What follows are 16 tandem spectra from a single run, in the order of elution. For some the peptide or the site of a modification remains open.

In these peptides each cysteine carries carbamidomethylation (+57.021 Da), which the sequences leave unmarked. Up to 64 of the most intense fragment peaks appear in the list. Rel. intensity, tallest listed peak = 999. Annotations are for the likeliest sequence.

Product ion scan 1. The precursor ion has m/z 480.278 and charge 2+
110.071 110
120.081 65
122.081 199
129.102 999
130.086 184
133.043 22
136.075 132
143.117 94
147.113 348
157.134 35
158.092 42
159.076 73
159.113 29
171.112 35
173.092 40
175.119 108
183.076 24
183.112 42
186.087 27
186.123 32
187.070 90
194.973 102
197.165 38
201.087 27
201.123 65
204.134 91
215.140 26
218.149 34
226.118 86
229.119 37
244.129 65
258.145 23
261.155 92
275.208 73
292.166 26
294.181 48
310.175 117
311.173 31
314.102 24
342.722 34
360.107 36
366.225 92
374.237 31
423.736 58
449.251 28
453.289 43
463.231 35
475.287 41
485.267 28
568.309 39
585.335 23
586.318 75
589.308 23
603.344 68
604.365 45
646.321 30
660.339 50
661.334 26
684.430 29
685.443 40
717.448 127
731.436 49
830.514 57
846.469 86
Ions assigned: nothing assigned
Best candidate: not identified

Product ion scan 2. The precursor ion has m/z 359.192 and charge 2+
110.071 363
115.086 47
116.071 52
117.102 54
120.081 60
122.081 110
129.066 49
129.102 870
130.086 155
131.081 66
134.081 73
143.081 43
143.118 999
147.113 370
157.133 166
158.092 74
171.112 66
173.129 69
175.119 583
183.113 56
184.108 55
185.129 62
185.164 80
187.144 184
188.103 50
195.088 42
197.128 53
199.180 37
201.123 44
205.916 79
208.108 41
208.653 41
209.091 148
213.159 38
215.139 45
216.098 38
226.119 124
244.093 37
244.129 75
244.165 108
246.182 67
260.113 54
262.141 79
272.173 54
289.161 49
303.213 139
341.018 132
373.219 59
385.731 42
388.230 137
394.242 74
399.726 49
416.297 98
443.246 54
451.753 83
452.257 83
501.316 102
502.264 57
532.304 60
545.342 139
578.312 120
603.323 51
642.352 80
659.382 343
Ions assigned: nothing assigned
Best candidate: no reliable match

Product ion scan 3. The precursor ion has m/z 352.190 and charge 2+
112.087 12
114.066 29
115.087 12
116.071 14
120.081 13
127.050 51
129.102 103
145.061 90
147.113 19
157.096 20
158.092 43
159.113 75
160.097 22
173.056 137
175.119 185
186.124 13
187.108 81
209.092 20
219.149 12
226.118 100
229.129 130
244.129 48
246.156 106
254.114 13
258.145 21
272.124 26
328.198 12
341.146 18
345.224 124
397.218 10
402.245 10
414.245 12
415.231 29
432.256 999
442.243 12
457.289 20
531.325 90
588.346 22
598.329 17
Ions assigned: 175.12 y1, 246.16 y2, 345.22 y3, 432.26 y4, 531.33 y5, 588.35 y6, 173.06 b2, 272.12 b3, 158.09 y1-17, 229.13 y2-17, 328.20 y3-17, 414.25 y4-18, 415.23 y4-17, 254.11 b3-18, 341.15 b4-18, 145.06 a2, 244.13 a3, 129.10 int. GV-28, 157.10 int. GV, 159.11 int. VS-28, 187.11 int. VS, 258.15 int. SVA, 112.09 imm R-17
Best candidate: DGVSVAR
ID confidence: 95%
Competing matches: -
Monoisotopic mass: 702.3661 Da; Backbone bonds with an ion: 6 of 6; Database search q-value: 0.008

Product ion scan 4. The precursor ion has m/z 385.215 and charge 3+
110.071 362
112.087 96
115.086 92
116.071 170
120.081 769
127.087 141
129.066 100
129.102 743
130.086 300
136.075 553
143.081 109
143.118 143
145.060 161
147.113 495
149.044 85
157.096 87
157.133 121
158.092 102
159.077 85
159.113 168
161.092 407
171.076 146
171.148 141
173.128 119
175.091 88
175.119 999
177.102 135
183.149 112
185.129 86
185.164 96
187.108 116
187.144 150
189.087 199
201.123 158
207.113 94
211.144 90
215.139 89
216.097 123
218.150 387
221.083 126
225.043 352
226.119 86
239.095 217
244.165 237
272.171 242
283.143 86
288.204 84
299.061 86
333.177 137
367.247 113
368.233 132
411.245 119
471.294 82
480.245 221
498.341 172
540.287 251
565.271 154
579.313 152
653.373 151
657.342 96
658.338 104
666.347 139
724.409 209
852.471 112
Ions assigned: 175.12 y1, 411.25 y3, 540.29 y4, 653.37 y5, 724.41 y6, 852.47 y8, 215.14 b2, 158.09 y1-17, 187.14 a2, 216.10 int. SGA, 110.07 imm H, 112.09 imm R-17
Best candidate: ITSGAAIEHVR
ID confidence: 95%
Competing matches: -
Monoisotopic mass: 1152.6251 Da; Backbone bonds with an ion: 7 of 10; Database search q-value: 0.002

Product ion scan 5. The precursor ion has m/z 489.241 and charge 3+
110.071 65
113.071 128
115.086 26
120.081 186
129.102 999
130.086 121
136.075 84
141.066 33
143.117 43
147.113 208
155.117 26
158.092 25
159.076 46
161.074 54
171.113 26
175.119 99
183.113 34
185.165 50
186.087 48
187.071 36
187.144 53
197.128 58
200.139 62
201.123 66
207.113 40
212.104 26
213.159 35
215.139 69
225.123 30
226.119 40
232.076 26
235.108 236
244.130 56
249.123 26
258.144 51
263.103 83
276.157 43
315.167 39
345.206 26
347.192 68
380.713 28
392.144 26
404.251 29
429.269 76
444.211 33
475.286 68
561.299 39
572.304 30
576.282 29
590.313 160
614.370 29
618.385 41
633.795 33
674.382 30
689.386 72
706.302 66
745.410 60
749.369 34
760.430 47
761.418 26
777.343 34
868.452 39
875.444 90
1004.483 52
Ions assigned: 147.11 y1, 276.16 y2, 347.19 y3, 475.29 y4, 590.31 y5, 689.39 y6, 380.71 y7^2, 875.44 y8, 1004.48 y9, 576.28 y10^2, 633.80 y11^2, 200.14 b2, 315.17 b3, 706.30 b6, 777.34 b7, 129.10 y1-18, 130.09 y1-17, 258.14 y2-18, 572.30 y5-18, 183.11 b2-17, 392.14 int. DFE, 444.21 int. DKAE, 120.08 imm F
Best candidate: AKDFEDAVDKAEK
ID confidence: 99%
Competing matches: -
Monoisotopic mass: 1464.7096 Da; Backbone bonds with an ion: 11 of 12; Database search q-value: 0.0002

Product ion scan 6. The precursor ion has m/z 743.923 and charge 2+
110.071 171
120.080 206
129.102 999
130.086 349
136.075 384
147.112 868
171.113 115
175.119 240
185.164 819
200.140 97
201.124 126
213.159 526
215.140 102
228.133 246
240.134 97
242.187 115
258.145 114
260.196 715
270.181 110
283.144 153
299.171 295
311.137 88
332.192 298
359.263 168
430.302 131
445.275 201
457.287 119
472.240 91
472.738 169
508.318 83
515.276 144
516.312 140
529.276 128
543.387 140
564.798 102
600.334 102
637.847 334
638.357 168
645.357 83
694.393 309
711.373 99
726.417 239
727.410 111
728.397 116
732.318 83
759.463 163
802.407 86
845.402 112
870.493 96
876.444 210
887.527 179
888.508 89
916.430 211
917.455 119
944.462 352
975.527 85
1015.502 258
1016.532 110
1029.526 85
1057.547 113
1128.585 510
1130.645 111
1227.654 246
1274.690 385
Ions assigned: 147.11 y1, 260.20 y2, 359.26 y3, 430.30 y4, 543.39 y5, 759.46 y7, 887.53 y8, 508.32 y9^2, 1130.65 y10, 1274.69 y12, 637.85 y12^2, 694.39 y13^2, 213.16 b2, 270.18 b3, 472.24 b5, 600.33 b6, 728.40 b7, 944.46 b9, 472.74 b9^2, 1057.55 b10, 529.28 b10^2, 1128.59 b11, 564.80 b11^2, 1227.65 b12, 129.10 y1-18, 130.09 y1-17, 870.49 y8-17, 711.37 b7-17, 185.16 a2, 242.19 a3, 171.11 int. LG, 240.13 int. LGS-18, 258.15 int. LGS
Best candidate: VLGSDKQTDIAVIK
ID confidence: 90%
Competing matches: -
Monoisotopic mass: 1485.8403 Da; Backbone bonds with an ion: 12 of 13; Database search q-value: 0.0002

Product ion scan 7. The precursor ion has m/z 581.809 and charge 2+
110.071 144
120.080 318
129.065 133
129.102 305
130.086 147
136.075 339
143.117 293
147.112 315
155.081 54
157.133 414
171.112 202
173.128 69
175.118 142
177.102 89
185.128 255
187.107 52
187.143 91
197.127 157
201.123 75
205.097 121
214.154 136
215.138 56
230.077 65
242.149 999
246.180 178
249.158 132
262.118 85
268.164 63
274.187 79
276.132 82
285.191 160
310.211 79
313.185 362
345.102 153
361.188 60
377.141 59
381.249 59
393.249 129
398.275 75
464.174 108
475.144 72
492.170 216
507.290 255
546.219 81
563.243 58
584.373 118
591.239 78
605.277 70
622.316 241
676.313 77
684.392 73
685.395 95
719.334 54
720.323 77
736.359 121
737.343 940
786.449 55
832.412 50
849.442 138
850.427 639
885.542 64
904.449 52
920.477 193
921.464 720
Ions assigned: nothing assigned
Best candidate: unknown
Seems to contain ions of: AGIALNDNFVK (2+), giving 129.07 b2, 147.11 y1, 242.15 b3, 246.18 y2, 313.19 b4, 393.25 y3, 507.29 y4, 622.32 y5, 736.36 y6, 849.44 y7

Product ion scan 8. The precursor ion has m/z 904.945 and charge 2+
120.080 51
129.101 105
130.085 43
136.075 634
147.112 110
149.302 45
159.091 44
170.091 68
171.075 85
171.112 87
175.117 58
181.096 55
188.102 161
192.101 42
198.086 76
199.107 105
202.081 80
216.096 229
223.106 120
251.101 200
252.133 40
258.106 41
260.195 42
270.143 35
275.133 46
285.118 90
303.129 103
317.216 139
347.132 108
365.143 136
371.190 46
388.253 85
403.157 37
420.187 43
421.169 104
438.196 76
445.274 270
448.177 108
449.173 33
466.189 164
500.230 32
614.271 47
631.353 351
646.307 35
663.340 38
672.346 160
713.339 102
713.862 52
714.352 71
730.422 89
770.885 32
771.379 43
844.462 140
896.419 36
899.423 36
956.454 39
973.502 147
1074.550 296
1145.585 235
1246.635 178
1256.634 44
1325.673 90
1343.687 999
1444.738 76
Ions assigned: 147.11 y1, 260.20 y2, 317.22 y3, 388.25 y4, 445.27 y5, 631.35 y6, 730.42 y7, 844.46 y8, 973.50 y9, 1074.55 y10, 1145.59 y11, 1246.64 y12, 1343.69 y13, 672.35 y13^2, 1444.74 y14, 251.10 b2, 365.14 b3, 466.19 b4, 129.10 y1-18, 130.09 y1-17, 1325.67 y13-18, 663.34 y13-18^2, 713.86 y14-18^2, 714.35 y14-17^2, 770.89 y15-18^2, 771.38 y15-17^2, 347.13 b3-18, 448.18 b4-18, 223.11 a2, 438.20 a4, 896.42 precursor-17^2, 171.11 int. GL, 181.10 int. TP-18, 188.10 int. NT-28, 198.09 int. NT-18, 199.11 int. TP, 202.08 int. SN, 216.10 int. NT, 252.13 int. PTA-18, 270.14 int. PTA, 285.12 int. SNT-18, 303.13 int. SNT, 371.19 int. TPTA, 500.23 int. PTATE, 614.27 int. PTATEN, 136.08 imm Y, 159.09 imm W
Best candidate: YSNTPTATENVWGAGLK
ID confidence: 99%
Competing matches: -
Monoisotopic mass: 1807.8741 Da; Backbone bonds with an ion: 15 of 16; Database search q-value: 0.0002

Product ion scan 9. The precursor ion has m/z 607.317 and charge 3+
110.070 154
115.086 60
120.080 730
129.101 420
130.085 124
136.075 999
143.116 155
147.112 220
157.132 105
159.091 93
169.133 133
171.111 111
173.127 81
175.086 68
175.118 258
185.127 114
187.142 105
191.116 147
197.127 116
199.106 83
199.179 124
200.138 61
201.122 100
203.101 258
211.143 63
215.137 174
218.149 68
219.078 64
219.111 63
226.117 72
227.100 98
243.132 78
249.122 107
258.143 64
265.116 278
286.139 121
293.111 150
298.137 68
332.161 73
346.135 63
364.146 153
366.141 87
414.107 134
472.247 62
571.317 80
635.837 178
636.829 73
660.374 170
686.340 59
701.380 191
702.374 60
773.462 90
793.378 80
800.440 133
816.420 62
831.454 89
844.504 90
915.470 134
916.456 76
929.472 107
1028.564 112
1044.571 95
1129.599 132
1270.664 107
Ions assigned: 175.12 y1, 660.37 y6, 773.46 y7, 1044.57 y10, 1270.66 y12, 635.84 y12^2, 219.11 b2, 191.12 a2, 298.14 int. PEA, 332.16 int. M[Oxidation]AL, 120.08 imm F
Best candidate: AFM[Oxidation]ALPEAEALTAANKR
ID confidence: 90%
Competing matches: -
Monoisotopic mass: 1818.9298 Da; Backbone bonds with an ion: 6 of 16; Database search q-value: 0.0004

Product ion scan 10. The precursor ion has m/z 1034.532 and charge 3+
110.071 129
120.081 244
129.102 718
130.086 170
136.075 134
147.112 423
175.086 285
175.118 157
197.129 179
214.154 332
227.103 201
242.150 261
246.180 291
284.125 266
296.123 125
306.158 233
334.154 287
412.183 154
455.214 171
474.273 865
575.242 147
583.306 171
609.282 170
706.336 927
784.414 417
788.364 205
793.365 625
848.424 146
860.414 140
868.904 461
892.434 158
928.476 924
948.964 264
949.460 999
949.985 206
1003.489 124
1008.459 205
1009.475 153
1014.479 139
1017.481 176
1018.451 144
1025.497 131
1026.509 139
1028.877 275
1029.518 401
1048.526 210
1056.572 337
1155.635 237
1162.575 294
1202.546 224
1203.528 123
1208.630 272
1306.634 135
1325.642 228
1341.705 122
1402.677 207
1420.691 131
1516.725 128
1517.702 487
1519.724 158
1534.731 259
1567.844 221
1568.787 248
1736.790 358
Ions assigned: 147.11 y1, 246.18 y2, 474.27 y4, 928.48 y8, 1056.57 y9, 1155.64 y10, 1567.84 y14, 784.41 y14^2, 242.15 b2, 1306.63 b12, 1534.73 b14, 129.10 y1-18, 130.09 y1-17, 1018.45 b9-17, 1402.68 b13-17, 1516.73 b14-18, 1517.70 b14-17, 1014.48 b19-18^2, 214.15 a2, 455.21 int. IDPE, 110.07 imm H
Best candidate: QLEGVCPNHLTGIDPESVVKPEEVPMVK
ID confidence: 90%
Competing matches: -
Monoisotopic mass: 3100.5573 Da; Backbone bonds with an ion: 9 of 27; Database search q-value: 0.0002
Apparently also in the isolation window: FWPADQYNVGVSPPSYDK (2+), giving 334.15 b2, 609.28 y5, 706.34 y6, 793.37 y7, 892.43 y8, 949.46 y9, 1048.53 y10, 1162.58 y11

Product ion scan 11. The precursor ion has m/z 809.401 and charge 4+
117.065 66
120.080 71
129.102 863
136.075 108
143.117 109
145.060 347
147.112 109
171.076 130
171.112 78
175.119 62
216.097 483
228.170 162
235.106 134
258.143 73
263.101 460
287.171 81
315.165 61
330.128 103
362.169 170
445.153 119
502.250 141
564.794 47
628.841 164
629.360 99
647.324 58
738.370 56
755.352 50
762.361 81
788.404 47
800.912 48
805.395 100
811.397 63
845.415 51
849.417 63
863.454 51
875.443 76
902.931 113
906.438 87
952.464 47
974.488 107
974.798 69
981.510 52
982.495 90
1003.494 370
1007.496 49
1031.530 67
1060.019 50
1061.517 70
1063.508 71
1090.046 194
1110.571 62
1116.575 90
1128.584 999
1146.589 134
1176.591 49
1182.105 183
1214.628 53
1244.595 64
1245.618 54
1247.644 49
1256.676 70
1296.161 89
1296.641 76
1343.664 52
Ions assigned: 175.12 y1, 647.32 y6, 805.40 y8, 906.44 y9, 1003.49 y10, 502.25 y10^2, 1116.58 y11, 863.45 y16^2, 981.51 y18^2, 1061.52 y19^2, 1090.05 y20^2, 1146.59 y21^2, 1182.11 y22^2, 788.40 y22^3, 1296.16 y24^2, 145.06 b2, 216.10 b3, 315.17 b4, 755.35 b15^2, 1060.02 b20^2, 117.07 a2, 287.17 a4, 330.13 int. VDD, 445.15 int. DDVD
Best candidate: SGAVDDVDIALGCHVRPIQDIPTGTCAAAVR
ID confidence: 99%
Competing matches: -
Monoisotopic mass: 3233.5921 Da; Backbone bonds with an ion: 16 of 30; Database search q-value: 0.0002

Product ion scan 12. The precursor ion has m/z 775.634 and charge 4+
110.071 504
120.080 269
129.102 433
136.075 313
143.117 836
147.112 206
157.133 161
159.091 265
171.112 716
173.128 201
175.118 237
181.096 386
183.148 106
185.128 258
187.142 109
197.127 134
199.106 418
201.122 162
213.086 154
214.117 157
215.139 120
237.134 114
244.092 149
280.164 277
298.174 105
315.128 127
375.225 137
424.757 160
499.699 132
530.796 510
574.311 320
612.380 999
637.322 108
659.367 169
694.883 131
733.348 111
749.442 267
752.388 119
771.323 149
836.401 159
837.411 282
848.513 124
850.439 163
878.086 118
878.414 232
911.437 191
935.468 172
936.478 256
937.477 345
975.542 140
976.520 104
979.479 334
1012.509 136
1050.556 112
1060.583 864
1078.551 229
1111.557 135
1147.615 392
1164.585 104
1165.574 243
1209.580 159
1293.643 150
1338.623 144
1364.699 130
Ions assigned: 175.12 y1, 612.38 y5, 749.44 y6, 375.23 y6^2, 848.51 y7, 424.76 y7^2, 1060.58 y9, 530.80 y9^2, 1147.62 y10, 574.31 y10^2, 659.37 y12^2, 694.88 y13^2, 752.39 y14^2, 878.09 y23^3, 171.11 b2, 143.12 a2, 173.13 int. TV-28, 181.10 int. PT-18, 197.13 int. VP, 199.11 int. PT, 201.12 int. TV, 213.09 int. PD, 237.13 int. VH, 244.09 int. DAG, 280.16 int. VPT-18, 298.17 int. VPT, 110.07 imm H, 159.09 imm W, 878.41 y23^3 iso1
Best candidate: AVPTVGWCCHLDTVDAGLSPDVHPQVIR
ID confidence: 90%
Competing matches: -
Monoisotopic mass: 3098.5066 Da; Backbone bonds with an ion: 11 of 27; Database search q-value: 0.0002

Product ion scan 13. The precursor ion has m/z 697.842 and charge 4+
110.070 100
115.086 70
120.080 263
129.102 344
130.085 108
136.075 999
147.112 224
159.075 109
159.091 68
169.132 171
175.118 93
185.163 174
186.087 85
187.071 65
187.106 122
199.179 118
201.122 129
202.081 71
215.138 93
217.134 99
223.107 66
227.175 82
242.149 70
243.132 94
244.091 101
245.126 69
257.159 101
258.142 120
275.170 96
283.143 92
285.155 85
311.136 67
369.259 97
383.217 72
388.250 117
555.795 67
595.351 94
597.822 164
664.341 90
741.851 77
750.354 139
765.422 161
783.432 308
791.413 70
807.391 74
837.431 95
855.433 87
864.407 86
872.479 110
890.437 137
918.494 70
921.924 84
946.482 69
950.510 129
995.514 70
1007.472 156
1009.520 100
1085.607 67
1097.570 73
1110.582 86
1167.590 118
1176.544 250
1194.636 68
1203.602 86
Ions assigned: 147.11 y1, 275.17 y2, 388.25 y3, 872.48 y8, 1009.52 y9, 1110.58 y10, 555.80 y10^2, 750.35 y13^2, 864.41 y15^2, 921.92 y16^2, 369.26 b3, 595.35 b5, 783.43 b7, 946.48 b8, 1176.54 b10, 129.10 y1-18, 130.09 y1-17, 257.16 y2-18, 258.14 y2-17, 741.85 y13-17^2, 765.42 b7-18, 383.22 b7-18^2, 185.16 a2, 918.49 a8, 159.08 int. EG-28, 186.09 int. NA, 187.07 int. EG, 199.18 int. IL-28, 215.14 int. LE-28, 227.18 int. IL, 242.15 int. LQ, 243.13 int. LE, 110.07 imm H, 136.08 imm Y
Best candidate: IVRPETSYDDLEEMTHNAEGILQK
ID confidence: 99%
Competing matches: -
Monoisotopic mass: 2787.3385 Da; Backbone bonds with an ion: 13 of 23; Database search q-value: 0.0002

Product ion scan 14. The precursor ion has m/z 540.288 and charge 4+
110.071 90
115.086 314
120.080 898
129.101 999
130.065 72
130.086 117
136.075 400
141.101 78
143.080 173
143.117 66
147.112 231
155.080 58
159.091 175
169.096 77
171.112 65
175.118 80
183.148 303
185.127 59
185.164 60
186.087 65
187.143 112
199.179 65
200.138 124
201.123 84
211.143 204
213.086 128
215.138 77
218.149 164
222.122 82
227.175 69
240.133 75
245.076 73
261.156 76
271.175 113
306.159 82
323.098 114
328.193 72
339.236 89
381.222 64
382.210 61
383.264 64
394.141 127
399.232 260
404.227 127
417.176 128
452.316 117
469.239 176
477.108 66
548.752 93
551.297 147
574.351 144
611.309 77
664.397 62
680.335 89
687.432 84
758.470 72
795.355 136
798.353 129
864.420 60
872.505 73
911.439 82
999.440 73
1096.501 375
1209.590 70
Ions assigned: 147.11 y1, 218.15 y2, 404.23 y3, 551.30 y4, 680.34 y5, 795.36 y6, 999.44 y8, 1096.50 y9, 548.75 y9^2, 1209.59 y10, 143.08 b2, 271.18 b3, 399.23 b4, 611.31 b6, 306.16 b6^2, 129.10 y1-18, 130.09 y1-17, 200.14 y2-18, 201.12 y2-17, 381.22 b4-18, 382.21 b4-17, 240.13 b5-17^2, 115.09 a2, 155.08 int. PG, 183.15 int. PI-28, 211.14 int. PI, 213.09 int. PD, 245.08 int. DE, 328.19 int. AKQ, 339.24 int. PIK, 417.18 int. PGFD, 469.24 int. KQPD, 664.40 int. PDPIKL, 120.08 imm F, 159.09 imm W
Best candidate: AAKQPDPIKLPGFDEFWAK
ID confidence: 99%
Competing matches: -
Monoisotopic mass: 2157.1259 Da; Backbone bonds with an ion: 13 of 18; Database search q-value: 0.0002

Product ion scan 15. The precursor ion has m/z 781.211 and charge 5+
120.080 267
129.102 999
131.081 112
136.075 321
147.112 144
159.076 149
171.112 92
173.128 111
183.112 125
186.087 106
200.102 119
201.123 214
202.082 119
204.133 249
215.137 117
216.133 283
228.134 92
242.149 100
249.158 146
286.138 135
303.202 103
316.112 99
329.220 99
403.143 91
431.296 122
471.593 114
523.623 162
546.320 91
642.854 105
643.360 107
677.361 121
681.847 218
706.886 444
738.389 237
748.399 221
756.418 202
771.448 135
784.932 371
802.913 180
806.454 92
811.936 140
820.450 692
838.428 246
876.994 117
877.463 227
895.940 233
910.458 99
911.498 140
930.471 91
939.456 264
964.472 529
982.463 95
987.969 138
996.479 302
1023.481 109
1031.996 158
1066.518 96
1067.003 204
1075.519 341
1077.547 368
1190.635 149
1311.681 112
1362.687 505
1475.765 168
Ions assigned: 147.11 y1, 204.13 y2, 303.20 y3, 431.30 y4, 546.32 y5, 677.36 y6, 748.40 y7, 964.47 y9, 1077.55 y10, 1190.64 y11, 1362.69 y13, 681.85 y13^2, 1475.77 y14, 738.39 y14^2, 802.91 y15^2, 838.43 y16^2, 895.94 y17^2, 939.46 y18^2, 996.48 y19^2, 1032.00 y20^2, 1075.52 y21^2, 201.12 b2, 329.22 b3, 642.85 b12^2, 706.89 b13^2, 471.59 b13^3, 756.42 b14^2, 784.93 b15^2, 523.62 b15^3, 820.45 b16^2, 876.99 b17^2, 129.10 y1-18, 987.97 y19-17^2, 1023.48 y20-17^2, 1067.00 y21-17^2, 183.11 b2-18, 811.94 b16-17^2, 911.50 b18-18^2, 173.13 a2, 131.08 int. SA-28, 159.08 int. SA, 171.11 int. IG, 186.09 int. AN, 200.10 int. AQ, 202.08 int. NS, 216.13 int. SK, 228.13 int. QV, 242.15 int. GAI, 286.14 int. IGD, 316.11 int. DAE, 403.14 int. SDAE, 643.36 b12^2 iso1
Best candidate: ISKPTTTNKEIAQVGAISANSDAEIGDIISEAMDKVGK
ID confidence: 99%
Competing matches: -
Monoisotopic mass: 3900.9990 Da; Backbone bonds with an ion: 26 of 37; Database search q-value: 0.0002

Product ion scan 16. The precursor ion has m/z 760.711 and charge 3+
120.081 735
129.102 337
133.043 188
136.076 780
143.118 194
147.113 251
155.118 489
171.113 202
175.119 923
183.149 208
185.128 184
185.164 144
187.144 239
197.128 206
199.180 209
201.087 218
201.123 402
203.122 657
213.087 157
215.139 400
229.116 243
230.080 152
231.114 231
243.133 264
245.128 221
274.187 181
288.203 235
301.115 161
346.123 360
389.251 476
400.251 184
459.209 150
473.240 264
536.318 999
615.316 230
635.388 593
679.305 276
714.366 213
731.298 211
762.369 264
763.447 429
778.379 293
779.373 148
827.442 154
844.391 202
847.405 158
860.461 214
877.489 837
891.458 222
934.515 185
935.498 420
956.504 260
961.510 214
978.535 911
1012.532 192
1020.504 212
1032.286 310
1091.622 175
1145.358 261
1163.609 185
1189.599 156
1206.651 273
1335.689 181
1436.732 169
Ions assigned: 175.12 y1, 288.20 y2, 389.25 y3, 536.32 y4, 635.39 y5, 763.45 y6, 877.49 y7, 978.54 y8, 1091.62 y9, 1206.65 y10, 1335.69 y11, 1436.73 y12, 231.11 b2, 731.30 b7, 844.39 b8, 860.46 y7-17, 961.51 y8-17, 203.12 a2, 185.13 int. AL, 187.14 int. LT-28, 197.13 int. LT-18, 201.09 int. AE, 201.12 int. DL-28, 215.14 int. LT, 229.12 int. DL, 301.12 int. NDA, 346.12 int. TED, 459.21 int. LTED, 120.08 imm F
Best candidate: VMNDAEALTEDLTNQVFTIR
ID confidence: 99%
Competing matches: -
Monoisotopic mass: 2279.1104 Da; Backbone bonds with an ion: 14 of 19; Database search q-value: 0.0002

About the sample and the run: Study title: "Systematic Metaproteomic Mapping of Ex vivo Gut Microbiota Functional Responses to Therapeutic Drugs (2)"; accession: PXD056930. Sample details: organism: human gut metagenome; material: feces (ex vivo cultured gut microbiota). For digestion, trypsin was used. Spectra from Orbitrap Exploris 480, fragmentation method HCD.